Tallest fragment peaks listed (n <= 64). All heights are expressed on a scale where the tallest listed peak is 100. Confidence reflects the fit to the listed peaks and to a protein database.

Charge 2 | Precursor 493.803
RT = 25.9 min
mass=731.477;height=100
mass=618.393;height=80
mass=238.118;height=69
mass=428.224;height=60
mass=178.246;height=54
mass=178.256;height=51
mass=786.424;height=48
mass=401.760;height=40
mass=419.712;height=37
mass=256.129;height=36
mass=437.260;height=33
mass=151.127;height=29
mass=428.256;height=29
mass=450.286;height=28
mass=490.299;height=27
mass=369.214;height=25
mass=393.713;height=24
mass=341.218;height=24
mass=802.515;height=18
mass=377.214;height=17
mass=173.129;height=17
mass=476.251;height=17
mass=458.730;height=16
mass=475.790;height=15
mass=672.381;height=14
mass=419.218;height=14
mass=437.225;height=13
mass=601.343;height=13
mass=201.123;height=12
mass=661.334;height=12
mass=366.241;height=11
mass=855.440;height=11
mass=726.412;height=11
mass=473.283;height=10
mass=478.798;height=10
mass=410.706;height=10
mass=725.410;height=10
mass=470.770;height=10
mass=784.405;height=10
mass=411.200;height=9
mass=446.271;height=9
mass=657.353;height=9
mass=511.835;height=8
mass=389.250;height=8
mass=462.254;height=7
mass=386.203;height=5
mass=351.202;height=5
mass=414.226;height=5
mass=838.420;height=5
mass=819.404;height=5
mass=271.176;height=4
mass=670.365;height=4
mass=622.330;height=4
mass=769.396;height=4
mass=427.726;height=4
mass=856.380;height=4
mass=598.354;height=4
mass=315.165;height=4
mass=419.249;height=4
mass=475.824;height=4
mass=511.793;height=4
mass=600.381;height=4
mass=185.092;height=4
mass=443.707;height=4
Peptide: SPALKTTRL - 0.99
Molecular formula: C43H79N13O13 | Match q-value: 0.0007 | Residues whose order the peaks leave open: T7-R8
Peak labels:
b2+ 185.09
b3-H2O+ 238.12
b3+ 256.13
y2-NH3+ 271.18
a4+ 341.22
b4-H2O+ 351.20
y6++ 366.24
b4+ 369.21
y3+ 389.25
y7++ 401.76
b8-H2O++ 419.25
b8++ 428.26
y8++ 450.29
y4+ 490.30
b6+ 598.35
y5-H2O+ 600.38
y5+ 618.39
y6+ 731.48
y7+ 802.52
Looks chimeric with: SINAQRNAL (2+, m/z 493.77): b2+ 201.12, b3+ 315.17, b4+ 386.20, y4+ 473.28, y5+ 601.34, b6+ 670.37, y6+ 672.38, b7+ 784.41, y7+ 786.42, b8+ 855.44

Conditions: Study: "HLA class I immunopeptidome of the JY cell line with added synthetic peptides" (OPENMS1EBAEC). Sample origin: Homo sapiens. Sample details: strain: JY cell line. The peptides were not produced by a protease digestion step. How were the ions fragmented? By CID.